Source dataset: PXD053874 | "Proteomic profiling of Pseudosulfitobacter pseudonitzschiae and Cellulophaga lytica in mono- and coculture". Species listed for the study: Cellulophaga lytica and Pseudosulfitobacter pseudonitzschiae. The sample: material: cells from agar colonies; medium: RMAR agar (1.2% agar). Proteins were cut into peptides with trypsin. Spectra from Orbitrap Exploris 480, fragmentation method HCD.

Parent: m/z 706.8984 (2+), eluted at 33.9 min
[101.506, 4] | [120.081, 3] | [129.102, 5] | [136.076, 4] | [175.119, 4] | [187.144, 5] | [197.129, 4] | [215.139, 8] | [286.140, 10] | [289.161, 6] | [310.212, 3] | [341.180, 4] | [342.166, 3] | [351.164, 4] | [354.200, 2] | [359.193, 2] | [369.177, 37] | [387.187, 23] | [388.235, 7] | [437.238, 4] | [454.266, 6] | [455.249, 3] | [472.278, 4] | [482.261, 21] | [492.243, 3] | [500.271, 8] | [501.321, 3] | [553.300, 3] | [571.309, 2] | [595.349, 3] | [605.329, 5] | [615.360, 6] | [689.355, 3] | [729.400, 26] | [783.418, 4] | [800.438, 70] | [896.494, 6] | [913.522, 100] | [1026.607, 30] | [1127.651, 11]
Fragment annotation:
| m/z | ion |
|---|---|
| 175.119 | y1 |
| 289.161 | y2 |
| 615.360 | y5 |
| 729.400 | y6 |
| 800.438 | y7 |
| 913.522 | y8 |
| 1026.607 | y9 |
| 1127.651 | y10 |
| 286.140 | b3 |
| 387.187 | b4 |
| 500.271 | b5 |
| 783.418 | y7-NH3 |
| 896.494 | y8-NH3 |
| 369.177 | b4-H2O |
| 482.261 | b5-H2O |
| 595.349 | b6-H2O |
| 359.193 | a4 |
| 472.278 | a5 |
| 187.144 | internal LT-CO |
| 197.129 | internal LT-H2O |
| 215.139 | internal LT |
Best hit: GDLTIIANNIVNR [very strong]
Elemental formula: C60H105N19O20
Calculated mass: 1411.7783 Da
Mass error: +2.8 ppm
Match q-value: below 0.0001
Protein: Conserved repeat domain protein (Celly_1319, F0RHA5)
Precursor neutral mass: 1411.782 Da
Order not shown by the fragments: G1-L3, N9-V11